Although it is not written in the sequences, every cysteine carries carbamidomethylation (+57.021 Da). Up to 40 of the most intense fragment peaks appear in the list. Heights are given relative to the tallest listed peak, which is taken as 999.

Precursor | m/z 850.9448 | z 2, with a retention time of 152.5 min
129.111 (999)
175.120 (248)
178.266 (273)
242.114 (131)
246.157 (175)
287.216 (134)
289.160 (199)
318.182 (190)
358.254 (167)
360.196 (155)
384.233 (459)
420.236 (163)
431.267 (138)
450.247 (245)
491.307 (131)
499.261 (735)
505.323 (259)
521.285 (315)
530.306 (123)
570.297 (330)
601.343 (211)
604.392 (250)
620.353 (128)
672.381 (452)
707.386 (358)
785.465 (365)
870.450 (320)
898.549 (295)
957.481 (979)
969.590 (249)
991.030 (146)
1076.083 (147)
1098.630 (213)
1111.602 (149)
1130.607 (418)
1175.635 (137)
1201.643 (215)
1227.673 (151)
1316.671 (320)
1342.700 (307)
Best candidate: GTTVDEEALIAALQNR (99%)
Molecular formula: C71H121N21O27
Error: +0.6 ppm
Matched intensity: 26%
Cleavages seen: 11 of 15
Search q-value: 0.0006
Protein match: Probable D-2-hydroxyacid dehydrogensase protein (RHE_PC00143, Q2K1I6)
Protein positions: 217-232
Order not shown by the fragments: G1-V4, L13-Q14
Fragment matches: 672.381 -> y6; 785.465 -> y7; 1342.700 -> y12; 898.549 -> y8; 969.590 -> y9; 175.120 -> y1; 1098.630 -> y10; 601.343 -> y5; 289.160 -> y2; 1227.673 -> y11; 242.114 -> b3-H2O; 530.306 -> y4

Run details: Taxon: Rhizobium etli CFN 42. Sample conditions: strain: CFN42; material: free-living cells; setting: free-living culture; time: 6 h growth; medium: minimal medium with ammonium chloride and succinate. Proteins were digested with trypsin. Data were collected with HCD fragmentation on LTQ.